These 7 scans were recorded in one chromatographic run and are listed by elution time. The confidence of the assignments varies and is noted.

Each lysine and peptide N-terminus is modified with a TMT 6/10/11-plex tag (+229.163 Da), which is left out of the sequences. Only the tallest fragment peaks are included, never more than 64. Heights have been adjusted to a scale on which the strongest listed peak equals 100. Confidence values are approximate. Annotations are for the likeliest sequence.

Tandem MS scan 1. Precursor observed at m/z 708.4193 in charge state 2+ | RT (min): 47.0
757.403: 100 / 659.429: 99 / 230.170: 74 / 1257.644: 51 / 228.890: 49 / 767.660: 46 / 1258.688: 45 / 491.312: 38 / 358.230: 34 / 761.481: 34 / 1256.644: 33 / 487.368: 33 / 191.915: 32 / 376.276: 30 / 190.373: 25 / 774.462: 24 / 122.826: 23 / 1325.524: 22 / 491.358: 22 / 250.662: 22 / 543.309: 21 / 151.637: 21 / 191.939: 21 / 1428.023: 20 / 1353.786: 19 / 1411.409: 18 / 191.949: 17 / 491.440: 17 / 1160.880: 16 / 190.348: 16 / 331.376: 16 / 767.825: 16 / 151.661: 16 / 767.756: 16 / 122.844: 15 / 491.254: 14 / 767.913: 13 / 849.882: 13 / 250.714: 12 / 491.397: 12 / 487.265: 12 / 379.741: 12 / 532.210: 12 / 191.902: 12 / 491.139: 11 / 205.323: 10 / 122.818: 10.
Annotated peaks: whole tag (230.170), b1 (358.230), y1 (376.276), b3 (543.309), y4 (659.429), b5 (757.403), y5 (774.462)
Candidate: QGQVDPSVK
Reliability: 70%
Other contenders: something else 30%

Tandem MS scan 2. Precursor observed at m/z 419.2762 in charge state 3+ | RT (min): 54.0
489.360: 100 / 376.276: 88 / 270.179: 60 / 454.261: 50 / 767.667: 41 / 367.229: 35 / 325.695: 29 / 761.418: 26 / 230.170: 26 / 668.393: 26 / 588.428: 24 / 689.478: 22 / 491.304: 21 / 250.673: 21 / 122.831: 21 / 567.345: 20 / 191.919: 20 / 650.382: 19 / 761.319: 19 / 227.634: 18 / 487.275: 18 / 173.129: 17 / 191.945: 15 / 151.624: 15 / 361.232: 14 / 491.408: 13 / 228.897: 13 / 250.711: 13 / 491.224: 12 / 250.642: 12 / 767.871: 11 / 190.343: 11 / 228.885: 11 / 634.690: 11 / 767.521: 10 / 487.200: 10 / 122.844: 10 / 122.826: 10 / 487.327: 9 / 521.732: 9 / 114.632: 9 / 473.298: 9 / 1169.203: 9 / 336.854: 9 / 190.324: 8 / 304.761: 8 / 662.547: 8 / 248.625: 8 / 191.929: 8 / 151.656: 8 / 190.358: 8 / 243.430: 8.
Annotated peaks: b2++ (227.634), whole tag (230.170), b4-H2O++ (325.695), b1 (367.229), y1 (376.276), b2 (454.261), y2 (489.360), b3 (567.345), y3 (588.428), b4-H2O (650.382), b4 (668.393), y4 (689.478)
Candidate: HSITVIK
Reliability: 95%
Modifications: only the fixed ones
Mass error: +0.2 ppm
Bonds covered: 6 of 6
Stretches of unproven order: none

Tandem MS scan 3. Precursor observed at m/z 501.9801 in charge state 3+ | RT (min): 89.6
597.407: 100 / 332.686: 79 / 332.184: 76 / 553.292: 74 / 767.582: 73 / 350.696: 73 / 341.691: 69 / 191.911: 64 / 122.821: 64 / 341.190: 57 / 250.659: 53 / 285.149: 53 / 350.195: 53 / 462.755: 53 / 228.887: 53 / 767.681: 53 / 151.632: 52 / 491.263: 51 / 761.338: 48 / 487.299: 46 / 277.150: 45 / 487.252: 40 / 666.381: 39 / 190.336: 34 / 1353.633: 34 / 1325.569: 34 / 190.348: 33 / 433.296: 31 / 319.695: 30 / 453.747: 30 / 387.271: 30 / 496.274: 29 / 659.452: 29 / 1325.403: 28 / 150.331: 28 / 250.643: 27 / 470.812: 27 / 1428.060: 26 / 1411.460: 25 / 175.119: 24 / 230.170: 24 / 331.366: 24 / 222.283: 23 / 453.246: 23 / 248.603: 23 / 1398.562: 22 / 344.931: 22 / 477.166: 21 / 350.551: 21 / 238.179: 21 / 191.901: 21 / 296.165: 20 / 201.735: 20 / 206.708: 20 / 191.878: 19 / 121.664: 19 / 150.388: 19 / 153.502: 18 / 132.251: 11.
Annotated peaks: y1 (175.119), whole tag (230.170), b3++ (277.150), y3 (387.271), b2 (496.274), b3 (553.292), y5 (597.407), b4 (666.381)
Candidate: EHGLLQPIIVR
Reliability: 60%
Other contenders: something else 40%

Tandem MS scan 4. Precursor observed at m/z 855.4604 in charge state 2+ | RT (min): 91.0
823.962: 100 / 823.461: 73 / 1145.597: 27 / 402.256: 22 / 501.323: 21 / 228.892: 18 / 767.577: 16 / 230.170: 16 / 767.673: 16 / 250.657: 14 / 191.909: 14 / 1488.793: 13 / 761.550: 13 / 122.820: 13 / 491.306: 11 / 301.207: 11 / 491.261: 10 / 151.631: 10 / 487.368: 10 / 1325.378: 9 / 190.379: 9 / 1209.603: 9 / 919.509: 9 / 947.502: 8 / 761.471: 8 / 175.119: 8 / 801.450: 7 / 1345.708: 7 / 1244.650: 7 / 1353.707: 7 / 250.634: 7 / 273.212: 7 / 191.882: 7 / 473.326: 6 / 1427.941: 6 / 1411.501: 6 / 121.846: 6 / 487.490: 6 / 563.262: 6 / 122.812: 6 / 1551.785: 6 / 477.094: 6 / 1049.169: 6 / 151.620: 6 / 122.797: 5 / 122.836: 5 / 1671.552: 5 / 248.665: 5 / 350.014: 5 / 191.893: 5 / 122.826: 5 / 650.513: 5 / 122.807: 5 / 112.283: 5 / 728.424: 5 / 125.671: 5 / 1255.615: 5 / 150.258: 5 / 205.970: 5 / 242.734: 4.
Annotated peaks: y1 (175.119), whole tag (230.170), a1 (273.212), b1 (301.207), b2 (402.256), a3 (473.326), b3 (501.323), precursor-CH4SO++ (823.461), precursor-CH4SO++ iso1 (823.962), a7 (919.509), b7 (947.502), y10-CH4SO (1145.597), y10 (1209.603), y12-CH4SO (1345.708)
Candidate: ATVPEGYLM[+15.9949]TVQR
Reliability: 65%
Other contenders: something else 35%

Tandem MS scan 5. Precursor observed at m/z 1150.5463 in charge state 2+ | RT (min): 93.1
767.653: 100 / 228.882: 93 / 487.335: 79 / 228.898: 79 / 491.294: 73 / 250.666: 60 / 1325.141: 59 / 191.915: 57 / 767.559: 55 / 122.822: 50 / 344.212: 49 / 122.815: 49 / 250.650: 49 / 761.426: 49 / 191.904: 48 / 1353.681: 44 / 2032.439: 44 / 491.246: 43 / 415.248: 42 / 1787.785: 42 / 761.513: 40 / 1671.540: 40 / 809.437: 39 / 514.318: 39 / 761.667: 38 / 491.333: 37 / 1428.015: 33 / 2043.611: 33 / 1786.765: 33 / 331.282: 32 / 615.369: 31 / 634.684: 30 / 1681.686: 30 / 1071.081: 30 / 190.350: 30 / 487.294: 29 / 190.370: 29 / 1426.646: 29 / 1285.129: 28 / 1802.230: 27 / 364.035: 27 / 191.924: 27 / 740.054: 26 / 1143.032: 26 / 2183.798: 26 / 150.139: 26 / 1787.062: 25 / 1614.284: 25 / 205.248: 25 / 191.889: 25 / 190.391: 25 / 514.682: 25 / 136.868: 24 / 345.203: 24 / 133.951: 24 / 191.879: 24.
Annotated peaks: b1 (344.212), b2 (415.248), b3 (514.318), b4 (615.369), y6 (809.437), y11 (1426.646), y15 (1786.765)
Candidate: NAVTSGDMEQNDVIYMQR
Reliability: 80%
Other contenders: something else 20%

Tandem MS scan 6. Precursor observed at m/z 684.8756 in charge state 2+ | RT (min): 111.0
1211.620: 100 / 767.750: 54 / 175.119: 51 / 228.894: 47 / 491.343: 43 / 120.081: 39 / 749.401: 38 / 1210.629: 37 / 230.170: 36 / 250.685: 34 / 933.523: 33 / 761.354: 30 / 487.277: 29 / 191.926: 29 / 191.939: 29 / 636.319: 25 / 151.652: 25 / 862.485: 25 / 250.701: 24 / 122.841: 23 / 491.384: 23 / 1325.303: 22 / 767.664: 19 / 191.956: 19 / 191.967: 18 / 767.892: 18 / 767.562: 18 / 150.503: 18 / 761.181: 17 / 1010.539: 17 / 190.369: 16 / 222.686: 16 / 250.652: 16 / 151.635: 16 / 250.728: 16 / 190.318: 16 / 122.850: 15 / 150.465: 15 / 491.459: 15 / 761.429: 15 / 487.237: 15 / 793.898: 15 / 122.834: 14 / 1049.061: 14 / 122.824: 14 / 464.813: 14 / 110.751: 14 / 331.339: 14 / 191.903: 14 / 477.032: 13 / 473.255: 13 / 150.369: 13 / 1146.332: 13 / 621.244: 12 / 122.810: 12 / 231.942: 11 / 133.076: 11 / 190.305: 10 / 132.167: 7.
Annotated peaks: imm(F) (120.081), y1 (175.119), whole tag (230.170), b2 (473.255), b3 (636.319), b4 (749.401), b5 (862.485), b6 (933.523), y8 (1010.539)
Candidate: ENYLLAFNR
Reliability: 90%
Modifications: only the fixed ones
Mass error: -2.5 ppm
Bonds covered: 7 of 8
Stretches of unproven order: F7-N8

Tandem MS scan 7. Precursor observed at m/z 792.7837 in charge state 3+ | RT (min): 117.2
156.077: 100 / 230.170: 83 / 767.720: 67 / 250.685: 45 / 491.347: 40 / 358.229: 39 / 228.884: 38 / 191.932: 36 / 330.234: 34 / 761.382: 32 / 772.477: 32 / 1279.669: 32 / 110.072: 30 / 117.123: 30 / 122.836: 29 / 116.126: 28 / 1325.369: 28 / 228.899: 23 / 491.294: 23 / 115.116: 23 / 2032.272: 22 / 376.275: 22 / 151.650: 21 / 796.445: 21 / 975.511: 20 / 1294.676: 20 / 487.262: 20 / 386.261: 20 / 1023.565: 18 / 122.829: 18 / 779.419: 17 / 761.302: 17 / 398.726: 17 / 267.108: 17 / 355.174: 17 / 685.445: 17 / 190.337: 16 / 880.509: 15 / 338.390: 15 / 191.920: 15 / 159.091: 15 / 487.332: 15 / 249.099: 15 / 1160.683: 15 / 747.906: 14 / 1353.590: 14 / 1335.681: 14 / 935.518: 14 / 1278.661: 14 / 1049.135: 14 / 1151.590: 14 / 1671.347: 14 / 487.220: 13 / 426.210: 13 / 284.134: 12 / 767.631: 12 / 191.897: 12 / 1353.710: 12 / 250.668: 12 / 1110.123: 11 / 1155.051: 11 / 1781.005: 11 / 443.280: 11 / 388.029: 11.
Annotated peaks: imm(W) (159.091), whole tag (230.170), y7++ (398.726), b5 (685.445), b6 (772.477), y7-NH3 (779.419), y7 (796.445), y9 (1023.565)
Candidate: TVAALSPAVWQQVPEAARPR
Reliability: 60%
Other contenders: something else 40%

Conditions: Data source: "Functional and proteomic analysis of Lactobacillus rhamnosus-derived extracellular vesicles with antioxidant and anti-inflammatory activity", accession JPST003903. Taxon: Lacticaseibacillus rhamnosus. Sample details: strain: BS-Pro-8 (KCTC 15876BP); material: bacterial vesicles (extracellular vesicles and cell-derived vesicles, pooled); method: TMT 6-plex, nano-LC C18, Orbitrap Exploris 480; tmt channels: extracellular vesicles and cell-derived vesicles. Protein cleavage by trypsin. The peptide ions were fragmented by HCD.